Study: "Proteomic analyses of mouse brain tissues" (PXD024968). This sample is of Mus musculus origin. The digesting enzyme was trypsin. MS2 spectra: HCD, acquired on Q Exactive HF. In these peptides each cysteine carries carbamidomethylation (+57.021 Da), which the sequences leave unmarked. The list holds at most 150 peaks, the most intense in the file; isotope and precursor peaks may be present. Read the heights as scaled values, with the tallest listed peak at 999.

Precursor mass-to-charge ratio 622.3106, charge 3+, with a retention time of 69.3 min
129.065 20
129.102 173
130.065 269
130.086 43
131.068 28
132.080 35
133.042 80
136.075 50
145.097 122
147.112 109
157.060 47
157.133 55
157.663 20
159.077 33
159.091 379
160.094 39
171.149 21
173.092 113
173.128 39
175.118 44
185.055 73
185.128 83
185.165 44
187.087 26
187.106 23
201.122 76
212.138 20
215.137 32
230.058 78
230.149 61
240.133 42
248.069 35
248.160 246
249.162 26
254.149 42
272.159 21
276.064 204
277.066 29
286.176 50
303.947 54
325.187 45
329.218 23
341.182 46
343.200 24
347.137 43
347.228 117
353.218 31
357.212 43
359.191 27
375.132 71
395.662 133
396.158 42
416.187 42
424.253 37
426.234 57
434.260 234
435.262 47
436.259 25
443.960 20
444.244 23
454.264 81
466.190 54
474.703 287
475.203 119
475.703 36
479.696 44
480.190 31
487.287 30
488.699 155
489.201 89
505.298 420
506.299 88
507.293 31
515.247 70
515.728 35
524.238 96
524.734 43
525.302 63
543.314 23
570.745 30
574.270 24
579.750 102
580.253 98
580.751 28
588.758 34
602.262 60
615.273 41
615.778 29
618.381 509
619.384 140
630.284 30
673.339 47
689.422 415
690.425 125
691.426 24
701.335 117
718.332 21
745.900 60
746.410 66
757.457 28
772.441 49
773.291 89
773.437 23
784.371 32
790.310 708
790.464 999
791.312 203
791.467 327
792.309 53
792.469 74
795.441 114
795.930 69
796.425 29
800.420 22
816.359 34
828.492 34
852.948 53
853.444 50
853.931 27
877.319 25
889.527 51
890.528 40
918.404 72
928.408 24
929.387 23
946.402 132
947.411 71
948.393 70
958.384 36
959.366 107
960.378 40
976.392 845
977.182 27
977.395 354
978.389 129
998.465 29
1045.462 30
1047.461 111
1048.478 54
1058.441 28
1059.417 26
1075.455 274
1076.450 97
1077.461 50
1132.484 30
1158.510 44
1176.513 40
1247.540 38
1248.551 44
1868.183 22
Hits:
1) CDVSRGDWVTALASVTK, 99%
Mods: only the fixed ones
Formula: C79H129N23O27S
Calculated monoisotopic mass: 1863.9149 Da
Bonds covered: 13 of 16
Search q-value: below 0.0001
From protein: Titin (Ttn, A2ASS6)
Position in protein: 20821-20837
Precursor neutral mass: 1863.910 Da
Order not shown by the fragments: S4-D7
Annotated peaks: 147.112 -> y1, 248.160 -> y2, 347.228 -> y3, 434.260 -> y4, 505.298 -> y5, 618.381 -> y6, 689.422 -> y7, 790.464 -> y8, 889.527 -> y9, 745.900 -> y14(2+), 795.441 -> y15(2+), 852.948 -> y16(2+), 276.064 -> b2, 375.132 -> b3, 790.310 -> b7, 395.662 -> b7(2+), 976.392 -> b8, 488.699 -> b8(2+), 1075.455 -> b9, 1176.513 -> b10, 588.758 -> b10(2+), 1247.540 -> b11, 129.102 -> y1-H2O, 130.086 -> y1-NH3, 230.149 -> y2-H2O, 329.218 -> y3-H2O, 487.287 -> y5-H2O, 773.291 -> b7-NH3, 958.384 -> b8-H2O, 959.366 -> b8-NH3, 479.696 -> b8-H2O(2+), 480.190 -> b8-NH3(2+), 1058.441 -> b9-NH3, 579.750 -> b10-H2O(2+), 615.273 -> b11-H2O(2+), 133.042 -> a1, 248.069 -> a2, 347.137 -> a3, 948.393 -> a8, 1047.461 -> a9, 145.097 -> int(TA-CO), 157.133 -> int(AL-CO), 159.077 -> int(AS), 173.092 -> int(TA), 173.128 -> int(VT-CO), 185.128 -> int(AL), 187.106 -> int(VS), 201.122 -> int(VT), 254.149 -> int(VTA-H2O), 272.159 -> int(VTA), 286.176 -> int(TAL), 343.200 -> int(ALAS), 357.212 -> int(TALA), 359.191 -> int(ASVT), 416.187 -> int(SRGD), 159.091 -> W immonium, 160.094 -> W immonium+i, 249.162 -> y2+i, 277.066 -> b2+i, 435.262 -> y4+i, 489.201 -> b8(2+)+i, 506.299 -> y5+i, 580.253 -> b10-H2O(2+)+i, 580.751 -> b10-H2O(2+)+2i, 615.778 -> b11-H2O(2+)+i, 619.384 -> y6+i, 690.425 -> y7+i, 691.426 -> y7+2i, 791.312 -> b7+i, 791.467 -> y8+i, 792.309 -> b7+2i, 792.469 -> y8+2i, 853.444 -> y16(2+)+i, 890.528 -> y9+i, 960.378 -> b8-NH3+i, 977.395 -> b8+i, 1076.450 -> b9+i, 1077.461 -> b9+2i, 1248.551 -> b11+i